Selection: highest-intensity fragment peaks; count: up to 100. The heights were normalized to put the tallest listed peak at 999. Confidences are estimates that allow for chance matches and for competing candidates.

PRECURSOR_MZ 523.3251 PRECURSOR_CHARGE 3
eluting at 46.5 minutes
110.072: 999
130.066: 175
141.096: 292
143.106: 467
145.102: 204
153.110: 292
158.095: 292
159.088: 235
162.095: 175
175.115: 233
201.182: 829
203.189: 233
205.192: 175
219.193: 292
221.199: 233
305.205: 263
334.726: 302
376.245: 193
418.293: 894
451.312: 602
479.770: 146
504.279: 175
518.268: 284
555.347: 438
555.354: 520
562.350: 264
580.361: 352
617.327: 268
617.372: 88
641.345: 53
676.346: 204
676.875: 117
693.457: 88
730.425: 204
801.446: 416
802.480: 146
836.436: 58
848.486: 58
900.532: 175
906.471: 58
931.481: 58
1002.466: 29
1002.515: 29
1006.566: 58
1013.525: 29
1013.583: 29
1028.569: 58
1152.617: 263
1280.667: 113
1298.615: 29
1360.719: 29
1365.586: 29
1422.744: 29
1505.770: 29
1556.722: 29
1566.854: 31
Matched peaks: imm(H) (110.072), y(1)-NH3 (158.095), b(3)++ (334.726), b(1) (418.293), y(5) (518.268), b(2) (555.354), y(6) (617.327), y(7) (730.425), y(8) (801.446), y(9) (900.532)
Possible identities:
1. [iTRAQ8plex]-LHLVALVGTQGR (confident, 99%)
PTMs: an iTRAQ 8-plex tag on the N-terminus
Error: +1.4 ppm
Bond coverage: 7 of 11
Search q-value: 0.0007
Taxon: Homo sapiens

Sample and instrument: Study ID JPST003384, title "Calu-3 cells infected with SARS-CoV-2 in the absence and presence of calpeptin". Sample from Homo sapiens. Cell lysate proteins digested and fractionated (apparently cation exchange, CEX fractions); 85 min LC gradient on a TripleTOF 5600. Protease for the digest: trypsin. For these measurements the instrument was TripleTOF 5600.